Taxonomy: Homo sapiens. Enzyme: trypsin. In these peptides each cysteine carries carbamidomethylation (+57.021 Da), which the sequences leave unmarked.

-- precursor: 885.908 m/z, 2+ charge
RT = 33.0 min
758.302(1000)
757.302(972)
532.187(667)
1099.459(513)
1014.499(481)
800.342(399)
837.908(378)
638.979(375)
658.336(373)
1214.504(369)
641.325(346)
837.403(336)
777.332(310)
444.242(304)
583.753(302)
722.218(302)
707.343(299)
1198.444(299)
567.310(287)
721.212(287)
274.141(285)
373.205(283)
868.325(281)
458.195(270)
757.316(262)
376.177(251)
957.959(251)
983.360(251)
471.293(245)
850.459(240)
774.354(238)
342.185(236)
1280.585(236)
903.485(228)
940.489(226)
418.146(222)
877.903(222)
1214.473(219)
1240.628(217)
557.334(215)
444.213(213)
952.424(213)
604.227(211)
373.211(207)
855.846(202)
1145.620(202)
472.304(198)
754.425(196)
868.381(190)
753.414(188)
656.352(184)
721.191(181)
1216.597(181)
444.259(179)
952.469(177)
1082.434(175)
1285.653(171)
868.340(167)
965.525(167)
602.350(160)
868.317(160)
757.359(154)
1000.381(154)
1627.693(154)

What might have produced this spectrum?
SSVVALDVDQPGANY[Phospho]R
Posterior probability: 99%

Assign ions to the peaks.
418.146 -> y2, 532.187 -> y3, 757.302 -> y6, 1000.381 -> y8, 1099.459 -> y9, 1214.473 -> y10, 274.141 -> b3, 373.211 -> b4, 444.242 -> b5, 557.334 -> b6, 1014.499 -> b10, 868.340 -> y7-NH3, 983.360 -> y8-NH3, 1082.434 -> y9-NH3, 753.414 -> b8-H2O

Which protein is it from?
Zinc finger protein 217 (ZNF217, O75362), residues 922 to 937.